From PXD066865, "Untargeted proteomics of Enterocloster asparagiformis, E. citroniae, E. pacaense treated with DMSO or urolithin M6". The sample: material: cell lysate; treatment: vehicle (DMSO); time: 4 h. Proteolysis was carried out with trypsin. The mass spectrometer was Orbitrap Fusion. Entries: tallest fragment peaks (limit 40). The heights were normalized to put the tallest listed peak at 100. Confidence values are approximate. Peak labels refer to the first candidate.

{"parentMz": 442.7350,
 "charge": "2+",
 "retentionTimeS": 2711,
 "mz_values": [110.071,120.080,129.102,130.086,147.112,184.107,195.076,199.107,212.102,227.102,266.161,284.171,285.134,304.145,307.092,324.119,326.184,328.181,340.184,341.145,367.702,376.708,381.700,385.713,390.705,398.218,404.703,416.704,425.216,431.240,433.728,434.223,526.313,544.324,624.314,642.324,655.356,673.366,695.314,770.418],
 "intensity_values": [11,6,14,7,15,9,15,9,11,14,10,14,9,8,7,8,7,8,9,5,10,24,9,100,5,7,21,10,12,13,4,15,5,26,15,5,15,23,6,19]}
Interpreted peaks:
m/z 110.071: imm(H)
m/z 120.080: imm(F)
m/z 129.102: y1-18
m/z 130.086: y1-17
m/z 147.112: y1
m/z 184.107: a2
m/z 195.076: b2-17
m/z 199.107: internal-PE-28
m/z 212.102: b2
m/z 227.102: internal-PE
m/z 266.161: y2-18
m/z 284.171: y2
m/z 285.134: internal-FH
m/z 324.119: b3-17
m/z 328.181: y5-18^2+
m/z 340.184: internal-PEL
m/z 341.145: b3
m/z 376.708: y6-18^2+
m/z 385.713: y6^2+
m/z 398.218: internal-LFH
m/z 431.240: y3
m/z 433.728: p-18^2+
m/z 434.223: p-17^2+
m/z 526.313: y4-18
m/z 544.324: y4
m/z 624.314: internal-PELFH
m/z 655.356: y5-18
m/z 673.366: y5
m/z 770.418: y6
Candidate sequences:
#1 NPELFHK (99%)
Mods: none | Calculated mass: 883.4552 Da | Error: +0.3 ppm | Protein match: Uroporphyrinogen decarboxylase (ABID13_002836, A0A3E2VSA2) | Precursor neutral mass: 883.455 Da | Stretches of unproven order: none